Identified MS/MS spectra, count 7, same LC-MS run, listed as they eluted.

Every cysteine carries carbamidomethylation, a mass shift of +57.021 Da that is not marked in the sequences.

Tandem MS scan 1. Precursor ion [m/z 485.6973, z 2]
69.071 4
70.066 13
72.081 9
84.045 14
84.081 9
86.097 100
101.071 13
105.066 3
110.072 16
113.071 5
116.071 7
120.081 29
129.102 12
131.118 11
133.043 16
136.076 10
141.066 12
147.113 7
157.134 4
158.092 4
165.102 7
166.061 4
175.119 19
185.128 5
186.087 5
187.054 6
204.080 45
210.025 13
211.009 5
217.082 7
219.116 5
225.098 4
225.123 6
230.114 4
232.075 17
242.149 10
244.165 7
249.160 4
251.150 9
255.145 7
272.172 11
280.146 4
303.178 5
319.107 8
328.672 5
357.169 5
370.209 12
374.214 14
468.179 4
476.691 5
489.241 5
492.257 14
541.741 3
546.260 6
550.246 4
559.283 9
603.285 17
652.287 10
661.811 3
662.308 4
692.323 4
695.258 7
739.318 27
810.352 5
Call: CASCGYPR (confidence 0.99)
Assignments: {"P immonium": 70.066, "a1": 133.043, "Y immonium": 136.076, "y1-NH3": 158.092, "y1": 175.119, "a2": 204.080, "b2": 232.075, "y2-NH3": 255.145, "y2": 272.172, "b3": 319.107, "parent-H2O 2+": 476.691, "y4": 492.257, "y5": 652.287, "y6": 739.318, "y7": 810.352}
Likely also present: IQIHSGSQGGDAQR, charge 3, m/z 485.24; its peaks: b2 242.149, y2 303.178, y3 374.214, y4 489.241, y5 546.260, y6 603.285

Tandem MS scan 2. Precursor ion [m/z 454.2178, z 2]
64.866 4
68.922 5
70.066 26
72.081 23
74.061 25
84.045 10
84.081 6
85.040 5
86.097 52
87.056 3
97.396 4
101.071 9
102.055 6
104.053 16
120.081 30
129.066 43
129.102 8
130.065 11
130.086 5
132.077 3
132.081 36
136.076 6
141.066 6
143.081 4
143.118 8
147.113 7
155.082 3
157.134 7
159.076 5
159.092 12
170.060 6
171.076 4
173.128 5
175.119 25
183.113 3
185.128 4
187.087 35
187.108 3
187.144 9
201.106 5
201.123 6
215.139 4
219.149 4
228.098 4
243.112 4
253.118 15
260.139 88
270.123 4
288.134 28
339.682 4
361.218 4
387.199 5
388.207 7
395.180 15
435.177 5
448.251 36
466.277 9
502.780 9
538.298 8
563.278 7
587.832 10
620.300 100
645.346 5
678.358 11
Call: TWGDSSVR (confidence 0.99)
Assignments: {"V immonium": 72.081, "a1": 74.061, "W immonium": 159.092, "y1": 175.119, "int SV": 187.108, "a2": 260.139, "b2-H2O": 270.123, "b2": 288.134, "y3": 361.218, "y7-NH3 2+": 395.180, "y4": 448.251, "y5": 563.278, "y6": 620.300}

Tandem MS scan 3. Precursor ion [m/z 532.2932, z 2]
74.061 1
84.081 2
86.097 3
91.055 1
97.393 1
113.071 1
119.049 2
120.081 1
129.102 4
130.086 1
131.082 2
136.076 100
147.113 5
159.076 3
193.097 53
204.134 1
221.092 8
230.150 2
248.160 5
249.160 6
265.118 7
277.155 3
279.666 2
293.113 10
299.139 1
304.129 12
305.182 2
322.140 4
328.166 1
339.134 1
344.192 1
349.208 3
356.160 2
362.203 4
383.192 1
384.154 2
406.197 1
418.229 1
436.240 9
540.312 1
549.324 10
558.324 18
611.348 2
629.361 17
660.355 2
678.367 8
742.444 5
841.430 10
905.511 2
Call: GTYLAPVGTGK (confidence 0.99)
Assignments: {"T immonium": 74.061, "K-NH3 immonium": 84.081, "L/I immonium": 86.097, "y1-H2O": 129.102, "y1-NH3": 130.086, "a2": 131.082, "Y immonium": 136.076, "y1": 147.113, "b2": 159.076, "y2": 204.134, "int YL-CO": 249.160, "int TY": 265.118, "int YL": 277.155, "y6 2+": 279.666, "b3-H2O": 304.129, "y3": 305.182, "b3": 322.140, "y4-H2O": 344.192, "y4": 362.203, "y6-H2O": 540.312, "y6": 558.324, "y7-H2O": 611.348, "y7": 629.361, "y8": 742.444, "y9": 905.511}
Likely also present: GYYEISTTK, charge 2, m/z 531.26; its peaks: b2 221.092, y2 248.160, y3 349.208, b3 384.154, y4 436.240, y5 549.324, y6 678.367, y7 841.430

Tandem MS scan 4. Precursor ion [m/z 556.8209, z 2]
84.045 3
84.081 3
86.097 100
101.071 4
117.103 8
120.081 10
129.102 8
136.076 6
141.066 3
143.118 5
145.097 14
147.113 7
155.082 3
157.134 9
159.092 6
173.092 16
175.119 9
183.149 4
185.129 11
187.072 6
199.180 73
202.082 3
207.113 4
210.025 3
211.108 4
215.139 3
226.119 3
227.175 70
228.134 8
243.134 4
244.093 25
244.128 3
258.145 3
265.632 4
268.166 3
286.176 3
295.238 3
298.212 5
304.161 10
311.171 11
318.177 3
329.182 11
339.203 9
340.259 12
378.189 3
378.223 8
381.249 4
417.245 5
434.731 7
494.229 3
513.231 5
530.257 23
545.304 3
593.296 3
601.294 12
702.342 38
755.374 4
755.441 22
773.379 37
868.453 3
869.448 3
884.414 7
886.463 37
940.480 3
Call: LLLATAPEER (confidence 0.99)
Assignments: {"E-H2O immonium": 84.045, "L/I immonium": 86.097, "int AT-CO": 145.097, "int AT-H2O": 155.082, "int LA-CO": 157.134, "int AT": 173.092, "y1": 175.119, "int LA": 185.129, "a2": 199.180, "int ATA-H2O": 226.119, "b2": 227.175, "int ATA": 244.128, "int LAT-H2O": 268.166, "int LAT": 286.176, "int LLA": 298.212, "y2": 304.161, "b3": 340.259, "y7-H2O 2+": 378.189, "y8-H2O 2+": 434.731, "y4-NH3": 513.231, "y4": 530.257, "y5": 601.294, "y6": 702.342, "y7-H2O": 755.374, "y7": 773.379, "y8-H2O": 868.453, "y8": 886.463}

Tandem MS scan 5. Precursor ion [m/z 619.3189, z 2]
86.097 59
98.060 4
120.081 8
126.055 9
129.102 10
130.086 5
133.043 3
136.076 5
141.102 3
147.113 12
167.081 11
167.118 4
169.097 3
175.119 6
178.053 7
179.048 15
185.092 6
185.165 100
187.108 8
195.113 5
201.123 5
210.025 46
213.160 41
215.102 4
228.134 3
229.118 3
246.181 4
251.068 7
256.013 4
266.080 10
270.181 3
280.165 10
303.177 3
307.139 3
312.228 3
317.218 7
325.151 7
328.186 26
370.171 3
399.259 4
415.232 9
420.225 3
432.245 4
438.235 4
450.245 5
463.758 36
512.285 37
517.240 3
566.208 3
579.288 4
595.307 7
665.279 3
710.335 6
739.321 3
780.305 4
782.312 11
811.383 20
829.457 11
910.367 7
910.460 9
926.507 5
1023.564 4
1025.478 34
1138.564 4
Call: VLDVTDYDAVK (confidence 0.99)
Assignments: {"L/I immonium": 86.097, "y1-H2O": 129.102, "y1-NH3": 130.086, "Y immonium": 136.076, "y1": 147.113, "a2": 185.165, "int DV-CO": 187.108, "int VT": 201.123, "b2": 213.160, "int DV": 215.102, "int LD": 229.118, "y2": 246.181, "y3": 317.218, "b3": 328.186, "y4": 432.245, "y5": 595.307, "y6": 710.335, "y7": 811.383, "y9": 1025.478, "y10": 1138.564}

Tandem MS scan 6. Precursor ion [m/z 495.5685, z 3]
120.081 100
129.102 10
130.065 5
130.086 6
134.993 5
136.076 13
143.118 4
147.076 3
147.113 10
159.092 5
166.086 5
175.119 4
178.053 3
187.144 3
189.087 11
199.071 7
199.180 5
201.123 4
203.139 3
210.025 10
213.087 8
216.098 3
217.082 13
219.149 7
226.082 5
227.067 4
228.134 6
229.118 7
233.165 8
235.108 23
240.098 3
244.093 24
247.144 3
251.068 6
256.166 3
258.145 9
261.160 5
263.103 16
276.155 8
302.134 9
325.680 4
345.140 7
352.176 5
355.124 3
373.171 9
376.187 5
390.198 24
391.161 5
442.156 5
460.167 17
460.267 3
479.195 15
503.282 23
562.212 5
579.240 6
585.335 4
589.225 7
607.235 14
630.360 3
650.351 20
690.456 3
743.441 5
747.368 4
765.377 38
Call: SEQDFIDFLNEK (confidence 0.99)
Assignments: {"F immonium": 120.081, "y1-H2O": 129.102, "y1-NH3": 130.086, "y1": 147.113, "a2": 189.087, "b2-H2O": 199.071, "int ID-CO": 201.123, "int QD-CO": 216.098, "b2": 217.082, "int LN": 228.134, "int ID": 229.118, "int FI-CO": 233.165, "int DF-CO": 235.108, "int QD": 244.093, "y2-H2O": 258.145, "int FI": 261.160, "int DF": 263.103, "y2": 276.155, "y5 2+": 325.680, "b3": 345.140, "y3-NH3": 373.171, "int DFI": 376.187, "y3": 390.198, "int QDF": 391.161, "b4-H2O": 442.156, "b4": 460.167, "y4": 503.282, "a5": 579.240, "b5-H2O": 589.225, "b5": 607.235, "y5": 650.351, "y6-H2O": 747.368, "y6": 765.377}

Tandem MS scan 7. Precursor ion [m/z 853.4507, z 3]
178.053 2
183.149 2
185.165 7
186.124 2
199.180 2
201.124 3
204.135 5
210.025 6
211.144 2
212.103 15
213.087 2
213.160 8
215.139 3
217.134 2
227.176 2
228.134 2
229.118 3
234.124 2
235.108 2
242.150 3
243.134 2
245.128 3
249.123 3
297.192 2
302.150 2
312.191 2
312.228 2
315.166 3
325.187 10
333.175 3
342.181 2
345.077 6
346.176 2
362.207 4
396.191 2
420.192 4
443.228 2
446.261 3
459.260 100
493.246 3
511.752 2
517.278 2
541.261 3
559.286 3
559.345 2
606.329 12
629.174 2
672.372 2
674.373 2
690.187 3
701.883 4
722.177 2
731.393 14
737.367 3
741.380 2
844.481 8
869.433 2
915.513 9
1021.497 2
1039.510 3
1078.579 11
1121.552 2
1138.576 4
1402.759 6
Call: VIVADNEQTSVPNIYAIGDILEGK (confidence 0.99)
Assignments: {"a2": 185.165, "y2-H2O": 186.124, "y2": 204.135, "b2": 213.160, "int AIG": 242.150, "b3": 312.228, "y3-H2O": 315.166, "int PNI": 325.187, "y3": 333.175, "y4": 446.261, "int PNIYA": 559.286, "y5": 559.345, "int PNIYAI": 672.372, "y6": 674.373, "y13 2+": 701.883, "y7": 731.393, "b7": 741.380, "y8": 844.481, "b8": 869.433, "y9": 915.513, "b10-H2O": 1039.510, "y10": 1078.579, "b11-H2O": 1138.576, "y13": 1402.759}

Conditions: The sample originates from Porites lobata. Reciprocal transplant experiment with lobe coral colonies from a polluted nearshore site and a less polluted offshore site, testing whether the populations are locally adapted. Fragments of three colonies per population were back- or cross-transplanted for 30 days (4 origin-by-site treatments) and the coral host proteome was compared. Sample details: material: coral fragment; extract: host S9 post-mitochondrial protein fraction, tryptic digest. The enzyme used for digestion was trypsin. Peptides were fragmented with HCD and the spectra were recorded on Q Exactive.